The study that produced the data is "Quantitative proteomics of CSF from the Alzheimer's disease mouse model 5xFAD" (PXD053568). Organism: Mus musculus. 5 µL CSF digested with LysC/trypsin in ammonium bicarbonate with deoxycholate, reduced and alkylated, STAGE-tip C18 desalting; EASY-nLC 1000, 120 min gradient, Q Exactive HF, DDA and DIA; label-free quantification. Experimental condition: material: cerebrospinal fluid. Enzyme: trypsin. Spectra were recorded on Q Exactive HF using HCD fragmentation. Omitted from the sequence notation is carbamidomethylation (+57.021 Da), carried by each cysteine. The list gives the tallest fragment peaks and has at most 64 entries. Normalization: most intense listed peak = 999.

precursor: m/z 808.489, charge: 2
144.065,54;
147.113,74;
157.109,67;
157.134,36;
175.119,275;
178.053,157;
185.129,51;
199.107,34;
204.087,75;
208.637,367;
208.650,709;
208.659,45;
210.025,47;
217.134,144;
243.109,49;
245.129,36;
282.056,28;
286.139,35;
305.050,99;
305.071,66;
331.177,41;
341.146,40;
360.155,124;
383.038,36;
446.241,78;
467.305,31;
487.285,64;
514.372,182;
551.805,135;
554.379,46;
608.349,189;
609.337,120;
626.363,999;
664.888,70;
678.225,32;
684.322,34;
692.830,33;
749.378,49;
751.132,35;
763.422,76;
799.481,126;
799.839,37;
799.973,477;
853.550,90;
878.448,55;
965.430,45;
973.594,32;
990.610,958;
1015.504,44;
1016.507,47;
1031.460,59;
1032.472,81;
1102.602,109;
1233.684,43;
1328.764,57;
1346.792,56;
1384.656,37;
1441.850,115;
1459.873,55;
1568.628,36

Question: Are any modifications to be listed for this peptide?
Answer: Modifications to report: none.

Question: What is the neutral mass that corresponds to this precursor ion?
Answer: 1614.963 Da, where the mass equals 2 times (m/z − 1.00728).

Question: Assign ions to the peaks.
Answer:
mz,ion
175.12,y1 +R
514.37,y4 +LLL
853.55,y7 +PIE
990.61,y8 +H
1233.68,y11 +AGD
1346.79,y12 +L
1459.87,y13 +L
626.36,b6
763.42,b7 +H
487.29,b9++ +PI
1102.60,b10 +E
551.81,b10++
608.35,b11++ +L
1328.76,b12 +L
664.89,b12++
1441.85,b13 +L
157.11,y1-H2O
973.59,y8-NH3
609.34,b6-NH3
799.48,precursor-H2O++
799.97,precursor-NH3++
157.13,internal LA-CO
185.13,internal LA

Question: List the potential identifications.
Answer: RLLAGDHPIELLLR - 99%

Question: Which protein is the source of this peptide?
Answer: SPARC-like protein 1 (Sparcl1, P70663), residues 552 to 565.